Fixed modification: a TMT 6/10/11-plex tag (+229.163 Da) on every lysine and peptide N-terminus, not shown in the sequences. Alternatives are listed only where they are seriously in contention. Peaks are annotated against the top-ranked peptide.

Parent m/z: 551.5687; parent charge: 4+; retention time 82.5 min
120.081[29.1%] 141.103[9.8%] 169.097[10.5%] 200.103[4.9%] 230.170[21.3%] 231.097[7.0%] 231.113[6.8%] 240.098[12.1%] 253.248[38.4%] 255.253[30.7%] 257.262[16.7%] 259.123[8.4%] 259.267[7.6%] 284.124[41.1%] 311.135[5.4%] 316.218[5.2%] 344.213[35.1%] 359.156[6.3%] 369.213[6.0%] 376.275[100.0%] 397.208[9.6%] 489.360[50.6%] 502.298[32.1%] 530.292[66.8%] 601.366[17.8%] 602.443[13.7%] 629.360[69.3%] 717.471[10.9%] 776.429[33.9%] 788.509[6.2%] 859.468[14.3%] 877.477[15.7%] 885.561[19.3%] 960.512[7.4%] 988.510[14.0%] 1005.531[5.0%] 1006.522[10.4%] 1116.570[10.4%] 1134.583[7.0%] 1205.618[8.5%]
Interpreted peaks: [(376.275, "y1"), (489.360, "y2"), (602.443, "y3"), (717.471, "y4"), (788.509, "y5"), (885.561, "y6"), (344.213, "b1"), (530.292, "b2"), (629.360, "b3"), (776.429, "b4"), (877.477, "b5"), (1006.522, "b6"), (1134.583, "b7"), (1205.618, "b8"), (859.468, "b5-H2O"), (988.510, "b6-H2O"), (1116.570, "b7-H2O"), (316.218, "a1"), (502.298, "a2"), (601.366, "a3"), (141.103, "internal PA-CO"), (169.097, "internal PA"), (200.103, "internal QA"), (231.097, "internal TE"), (284.124, "internal PAD"), (359.156, "internal TEQ"), (397.208, "internal LPAD"), (120.081, "Imm-F"), (230.170, "cleaved tag")]
Best candidate: NWVFTEQALPADLIK
Estimated probability: 0.99
Modifications: only the fixed ones | Bond coverage: 14 of 14 | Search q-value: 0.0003 | Residues whose order the peaks leave open: none

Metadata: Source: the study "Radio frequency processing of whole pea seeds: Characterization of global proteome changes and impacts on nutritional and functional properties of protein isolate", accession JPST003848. organism=Lathyrus oleraceus subsp. oleraceus. Sample conditions: material: seed protein isolate. Proteolysis: trypsin. Measured on Q Exactive.